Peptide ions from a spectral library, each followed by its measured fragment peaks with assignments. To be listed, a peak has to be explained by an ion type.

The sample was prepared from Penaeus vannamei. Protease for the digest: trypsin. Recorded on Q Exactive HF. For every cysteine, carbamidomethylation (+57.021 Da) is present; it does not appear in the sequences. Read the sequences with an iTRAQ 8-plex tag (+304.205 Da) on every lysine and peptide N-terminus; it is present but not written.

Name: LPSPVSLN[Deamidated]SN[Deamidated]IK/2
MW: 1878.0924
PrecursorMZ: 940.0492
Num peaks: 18
390.296 14 a(1)
418.291 100 b(1)
451.313 20 y(1)
564.397 44 y(2)
584.367 3 b(3)-18
602.377 6 b(3)
639.367 3 y(9)^2
679.425 9 y(3)
766.456 23 y(4)
798.497 3 b(5)
881.484 15 y(5)
994.571 3 y(6)
1081.602 6 y(7)
1113.644 4 b(8)
1277.719 6 y(9)
1315.701 4 b(10)
1443.792 3 y(11)-18
1461.807 17 y(11)
Match confidence: very high